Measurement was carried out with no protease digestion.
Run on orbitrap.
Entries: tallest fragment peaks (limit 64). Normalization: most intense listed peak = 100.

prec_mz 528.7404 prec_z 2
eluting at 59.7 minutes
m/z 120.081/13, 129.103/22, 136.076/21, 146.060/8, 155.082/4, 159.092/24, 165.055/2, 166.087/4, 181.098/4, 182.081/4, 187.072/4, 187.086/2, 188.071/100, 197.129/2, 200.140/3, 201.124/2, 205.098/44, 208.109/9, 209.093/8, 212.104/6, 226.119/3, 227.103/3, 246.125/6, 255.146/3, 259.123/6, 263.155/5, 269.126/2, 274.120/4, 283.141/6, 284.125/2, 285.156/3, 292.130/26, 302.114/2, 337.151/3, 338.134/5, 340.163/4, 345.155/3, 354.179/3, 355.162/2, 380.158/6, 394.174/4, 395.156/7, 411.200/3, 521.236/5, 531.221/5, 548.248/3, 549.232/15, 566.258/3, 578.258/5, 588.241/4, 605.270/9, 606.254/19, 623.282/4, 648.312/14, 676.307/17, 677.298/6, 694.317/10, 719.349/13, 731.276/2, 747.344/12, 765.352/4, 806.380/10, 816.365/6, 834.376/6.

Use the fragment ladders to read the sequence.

For the precursor at m/z 528.7404 in charge state 2+, the neutral mass is 1055.466 Da.

Reading from the C-terminal end, the y series starts at water plus a proton (19.018):
y1 205.098: +186.080 = W
y2 292.130: +87.032 = S
y ion 548.248: +256.118 = possibly Q + Q
Between the last y ion and the whole peptide (MH+): 508.23 = an open gap

b ladder, read from the N-terminal end, beginning with a proton (1.007):
b2 226.119: +225.112 = perhaps P + Q (order unknown)
b3 355.162: +129.043 = E
b ion 566.258: +211.096 = perhaps N + P (order unknown)
b ion 623.282: +57.024 = G
b ion 694.317: +71.035 = A
b ion 765.352: +71.035 = A
Taking water and the last b ion from MH+ leaves 273.11 = perhaps S + W (order unknown)

Given the precursor mass, the b ion at 355.162 and the y ion at 548.248 break bonds that are 154.07 apart: perhaps G + P (order unknown)
Given the precursor mass, the b ion at 566.258 and the y ion at 548.248 break bonds that are 57.03 apart: G

Sequence with mass gaps: <gap 225.112>E<gap 154.07>GGAASW.

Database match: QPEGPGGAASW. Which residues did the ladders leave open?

225.112 Da is QP, whose residues add up to 225.111.
154.07 Da is GP, whose residues add up to 154.074.
The whole peptide comes to 1055.467 Da, against 1055.466 measured.

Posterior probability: 0.99
Peak assignments:
205.098	y1
292.130	y2
159.092	Imm-W
606.254	b7-NH3
676.307	b8-H2O
549.232	b6-NH3
747.344	b9-H2O
694.317	b8
208.109	b2-H2O
605.270	b7-H2O
209.093	b2-NH3
395.156	b4-NH3
834.376	b10-H2O
677.298	b8-NH3
212.104	int GPG
283.141	int PGGA
338.134	b3-NH3
623.282	b7
274.120	y2-H2O
187.072	int EG
394.174	b4-H2O
765.352	b9
155.082	int GP
354.179	int PGGAA
345.155	y3-H2O
337.151	b3-H2O
226.119	b2
566.258	b6
548.248	y6
227.103	int PE
355.162	b3
284.125	int PEG
269.126	int GPGG
187.086	y1-H2O